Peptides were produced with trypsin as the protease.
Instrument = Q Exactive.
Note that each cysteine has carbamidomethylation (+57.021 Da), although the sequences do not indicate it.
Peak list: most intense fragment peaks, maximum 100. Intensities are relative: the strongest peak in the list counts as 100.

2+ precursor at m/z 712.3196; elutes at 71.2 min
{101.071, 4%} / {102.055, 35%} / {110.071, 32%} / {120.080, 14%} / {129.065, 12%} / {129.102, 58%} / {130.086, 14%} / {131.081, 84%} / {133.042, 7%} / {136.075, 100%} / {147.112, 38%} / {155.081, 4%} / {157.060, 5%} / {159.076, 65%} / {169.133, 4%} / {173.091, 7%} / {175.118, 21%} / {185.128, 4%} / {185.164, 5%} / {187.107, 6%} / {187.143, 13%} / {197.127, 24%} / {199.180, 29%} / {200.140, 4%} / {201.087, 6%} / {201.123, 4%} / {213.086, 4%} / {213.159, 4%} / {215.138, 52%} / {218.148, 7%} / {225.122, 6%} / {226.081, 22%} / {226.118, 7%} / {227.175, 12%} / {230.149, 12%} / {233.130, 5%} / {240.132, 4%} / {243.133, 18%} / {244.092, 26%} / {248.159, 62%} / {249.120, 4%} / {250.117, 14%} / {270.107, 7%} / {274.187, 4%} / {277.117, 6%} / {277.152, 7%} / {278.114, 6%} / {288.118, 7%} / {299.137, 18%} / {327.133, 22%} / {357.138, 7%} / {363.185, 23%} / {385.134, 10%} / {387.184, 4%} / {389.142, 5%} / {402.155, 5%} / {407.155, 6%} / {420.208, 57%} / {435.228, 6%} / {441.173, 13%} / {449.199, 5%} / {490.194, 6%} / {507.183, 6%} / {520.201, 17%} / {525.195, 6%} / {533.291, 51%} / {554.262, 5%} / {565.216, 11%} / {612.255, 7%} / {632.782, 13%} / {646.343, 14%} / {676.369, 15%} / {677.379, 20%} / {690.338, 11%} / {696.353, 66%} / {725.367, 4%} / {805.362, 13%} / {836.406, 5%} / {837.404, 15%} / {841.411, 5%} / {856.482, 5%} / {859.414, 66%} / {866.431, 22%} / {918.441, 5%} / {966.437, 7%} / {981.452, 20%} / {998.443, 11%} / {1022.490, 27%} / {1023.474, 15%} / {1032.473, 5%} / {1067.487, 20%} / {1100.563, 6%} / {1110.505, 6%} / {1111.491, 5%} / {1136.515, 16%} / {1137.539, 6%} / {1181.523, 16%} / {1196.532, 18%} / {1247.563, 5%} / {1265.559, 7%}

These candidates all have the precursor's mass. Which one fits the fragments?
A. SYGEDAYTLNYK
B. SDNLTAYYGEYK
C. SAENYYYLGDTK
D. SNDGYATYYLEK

The peptide is SAENYYYLGDTK (C). Counting the matched b and y ions gives 1 for A, 2 for B, 14 for C and 2 for D.

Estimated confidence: 99%
Labelled peaks: {"E immonium": 102.055, "y1-H2O": 129.102, "y1-NH3": 130.086, "a2": 131.081, "Y immonium": 136.075, "y1": 147.112, "b2": 159.076, "int. AE-CO": 173.091, "int. AE": 201.087, "int. EN-H2O": 226.081, "y2-H2O": 230.149, "int. EN": 244.092, "y2": 248.159, "int. NY-CO": 250.117, "b3-H2O": 270.107, "int. YL": 277.152, "int. NY": 278.114, "b3": 288.118, "int. YY-CO": 299.137, "int. YY": 327.133, "y3": 363.185, "b4-NH3": 385.134, "int. LGDT": 387.184, "int. ENY-H2O": 389.142, "b4": 402.155, "int. ENY": 407.155, "y4": 420.208, "int. NYY": 441.173, "int. YLGD": 449.199, "int. YYY": 490.194, "y5": 533.291, "b5": 565.216, "y6": 696.353, "y7-H2O": 841.411, "y7": 859.414, "y8": 1022.490, "y9": 1136.515, "y10-H2O": 1247.563, "y10": 1265.559}